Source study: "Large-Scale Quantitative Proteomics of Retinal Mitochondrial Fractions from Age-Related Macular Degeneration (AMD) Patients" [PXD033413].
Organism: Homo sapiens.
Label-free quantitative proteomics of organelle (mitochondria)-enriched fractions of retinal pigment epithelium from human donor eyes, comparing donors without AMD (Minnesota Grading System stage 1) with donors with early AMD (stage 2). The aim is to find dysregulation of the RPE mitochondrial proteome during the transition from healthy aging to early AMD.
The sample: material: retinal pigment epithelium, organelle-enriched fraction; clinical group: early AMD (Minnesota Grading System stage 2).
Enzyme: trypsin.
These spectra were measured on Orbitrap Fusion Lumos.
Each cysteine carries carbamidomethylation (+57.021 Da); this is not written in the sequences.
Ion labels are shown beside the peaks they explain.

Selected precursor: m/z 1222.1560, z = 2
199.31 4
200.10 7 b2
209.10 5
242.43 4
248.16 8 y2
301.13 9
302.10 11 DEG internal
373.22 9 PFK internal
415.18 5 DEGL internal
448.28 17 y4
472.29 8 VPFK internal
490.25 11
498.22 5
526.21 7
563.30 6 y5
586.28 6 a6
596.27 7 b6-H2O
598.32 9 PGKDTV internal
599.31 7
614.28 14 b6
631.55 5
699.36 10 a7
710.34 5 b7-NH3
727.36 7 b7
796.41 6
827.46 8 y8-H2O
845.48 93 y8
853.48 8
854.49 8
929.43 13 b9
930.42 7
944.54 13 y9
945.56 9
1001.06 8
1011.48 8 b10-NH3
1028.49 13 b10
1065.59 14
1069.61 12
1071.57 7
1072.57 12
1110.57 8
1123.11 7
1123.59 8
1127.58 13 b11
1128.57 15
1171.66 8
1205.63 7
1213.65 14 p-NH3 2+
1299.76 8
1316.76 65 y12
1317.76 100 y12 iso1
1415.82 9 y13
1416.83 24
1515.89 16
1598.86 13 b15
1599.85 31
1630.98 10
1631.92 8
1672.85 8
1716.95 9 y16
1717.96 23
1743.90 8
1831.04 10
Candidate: AQDEGLLSDVVPFKVPGKDTVTK (99%)
Formula: C109H179N27O36
Precursor mass error: -1.3 ppm
Intensity explained: 59%
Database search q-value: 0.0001
Protein: Trifunctional enzyme subunit beta, mitochondrial (HADHB, P55084)
Residues: 255-277
Observed mass: 2442.297 Da